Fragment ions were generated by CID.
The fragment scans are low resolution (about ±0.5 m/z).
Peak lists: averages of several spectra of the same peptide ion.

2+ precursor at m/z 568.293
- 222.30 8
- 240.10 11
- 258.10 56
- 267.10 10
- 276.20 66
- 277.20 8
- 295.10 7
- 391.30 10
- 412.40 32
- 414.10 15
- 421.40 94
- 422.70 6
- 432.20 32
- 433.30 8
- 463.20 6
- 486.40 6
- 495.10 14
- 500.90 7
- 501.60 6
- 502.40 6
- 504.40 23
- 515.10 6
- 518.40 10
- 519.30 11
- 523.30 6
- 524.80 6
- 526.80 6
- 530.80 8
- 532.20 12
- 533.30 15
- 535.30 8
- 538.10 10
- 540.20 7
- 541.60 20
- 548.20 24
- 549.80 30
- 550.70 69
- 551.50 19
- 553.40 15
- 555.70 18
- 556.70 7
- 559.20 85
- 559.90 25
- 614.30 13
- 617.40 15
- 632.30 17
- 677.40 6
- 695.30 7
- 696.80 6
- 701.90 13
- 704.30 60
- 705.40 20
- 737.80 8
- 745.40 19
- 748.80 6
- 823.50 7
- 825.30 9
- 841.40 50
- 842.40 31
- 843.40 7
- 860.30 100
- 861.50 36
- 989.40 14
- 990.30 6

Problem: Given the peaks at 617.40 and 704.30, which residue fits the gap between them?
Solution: Measured gap 86.90 versus residue mass 87.03: a match to serine (S).

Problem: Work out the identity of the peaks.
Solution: 276.20 (y2 +EK), 391.30 (y3 +D), 504.40 (y4 +I), 617.40 (y5 +I), 704.30 (y6 +S), 841.40 (y7 +H), 421.40 (y7^2+), 295.10 (b2 +FF), 432.20 (b3 +H), 519.30 (b4 +S), 632.30 (b5 +I), 745.40 (b6 +I), 860.30 (b7 +D), 989.40 (b8 +E), 258.10 (y2-H2O), 823.50 (y7-H2O), 414.10 (b3-H2O), 614.30 (b5-H2O), 267.10 (a2), 559.20 (precursor-H2O^2+), 433.30 (b3 isotope), 705.40 (y6 isotope), 842.40 (y7 isotope), 990.30 (b8 isotope)

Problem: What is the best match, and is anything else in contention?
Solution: FFHSIIDEK
Confidence: confident, 99%

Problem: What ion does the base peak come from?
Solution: m/z 860.30 is labelled b7, which refers to the first 7 residues (FFHSIID), charge 1+.

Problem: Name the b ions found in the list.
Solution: b2, b3, b4, b5, b6, b7 and b8.

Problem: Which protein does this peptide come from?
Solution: Putative glutathione S-transferase C460.02c (SPBC460.02c, B5BP46), residues 174 to 182.

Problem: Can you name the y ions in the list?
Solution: y2, y3, y4, y5, y6 and y7.